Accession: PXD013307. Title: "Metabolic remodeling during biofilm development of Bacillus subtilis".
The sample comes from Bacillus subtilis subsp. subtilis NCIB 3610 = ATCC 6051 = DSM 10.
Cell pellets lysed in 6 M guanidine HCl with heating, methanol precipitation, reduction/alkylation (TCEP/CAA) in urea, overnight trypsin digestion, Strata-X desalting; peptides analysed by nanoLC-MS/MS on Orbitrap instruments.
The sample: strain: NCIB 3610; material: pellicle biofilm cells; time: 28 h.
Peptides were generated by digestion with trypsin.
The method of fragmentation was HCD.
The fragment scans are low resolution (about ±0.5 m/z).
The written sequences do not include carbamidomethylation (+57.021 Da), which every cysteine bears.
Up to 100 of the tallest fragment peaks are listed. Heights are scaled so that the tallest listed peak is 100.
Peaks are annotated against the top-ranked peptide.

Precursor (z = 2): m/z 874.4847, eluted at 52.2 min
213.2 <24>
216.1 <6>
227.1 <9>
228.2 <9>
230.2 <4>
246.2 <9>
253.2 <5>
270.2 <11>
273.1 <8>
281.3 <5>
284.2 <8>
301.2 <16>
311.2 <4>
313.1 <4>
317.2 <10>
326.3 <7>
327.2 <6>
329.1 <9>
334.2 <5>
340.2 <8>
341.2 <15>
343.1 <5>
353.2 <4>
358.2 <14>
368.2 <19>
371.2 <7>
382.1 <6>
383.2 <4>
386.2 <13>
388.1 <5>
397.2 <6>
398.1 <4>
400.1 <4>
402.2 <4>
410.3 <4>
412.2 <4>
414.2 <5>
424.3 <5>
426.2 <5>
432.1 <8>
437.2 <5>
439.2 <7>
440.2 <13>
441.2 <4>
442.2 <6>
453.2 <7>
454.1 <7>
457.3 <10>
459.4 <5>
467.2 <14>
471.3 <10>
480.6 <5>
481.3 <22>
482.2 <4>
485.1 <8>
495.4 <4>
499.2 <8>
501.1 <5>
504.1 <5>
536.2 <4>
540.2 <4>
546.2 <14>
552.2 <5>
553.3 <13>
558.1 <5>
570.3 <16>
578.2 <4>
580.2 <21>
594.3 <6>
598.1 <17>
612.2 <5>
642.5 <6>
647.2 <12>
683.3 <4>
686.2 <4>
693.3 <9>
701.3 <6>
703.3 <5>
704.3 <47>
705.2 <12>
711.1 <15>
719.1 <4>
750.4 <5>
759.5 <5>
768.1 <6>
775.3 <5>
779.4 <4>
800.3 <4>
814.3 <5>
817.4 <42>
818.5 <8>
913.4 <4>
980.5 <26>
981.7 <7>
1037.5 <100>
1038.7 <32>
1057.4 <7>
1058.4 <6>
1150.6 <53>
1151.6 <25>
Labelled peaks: y2 +VK at 246.2 | y3 +A at 317.2 | y4 +D at 432.1 | y5 +N at 546.2 | y6 +T at 647.2 | y7 +G at 704.3 | y8 +L at 817.4 | y9 +Y at 980.5 | y10 +G at 1037.5 | y11 +L at 1150.6 | b2 +LV at 213.2 | b3 +G at 270.2 | b4 +T at 371.2 | b6 +GG at 485.1 | y4-H2O at 414.2 | y8-NH3 at 800.3 | b4-H2O at 353.2 | b5-H2O at 410.3 | b6-H2O at 467.2 | b7-H2O at 580.2 | b8-H2O at 693.3 | b9-H2O at 750.4 | b10-H2O at 913.4 | a4 at 343.1 | a5 at 400.1 | a6 at 457.3 | a7 at 570.3 | y7 M+1 at 705.2 | y8 M+1 at 818.5 | y10 M+1 at 1038.7 | y11 M+1 at 1151.6
Putative IDs:
1. LVGTGGLLGYLGTNDAVK [0.99]
PTMs: none | Molecular formula: C78H130N20O25 | Error: +1.9 ppm | Matched intensity: 53% | Backbone bonds with an ion: 14 of 17 | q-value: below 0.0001 | Protein match: Probable butyrate kinase (buk, P54532) | Position in protein: 247-264 | Species: Bacillus subtilis | Measured neutral mass: 1746.955 Da | Order taken from the database: L1-V2, V17-K18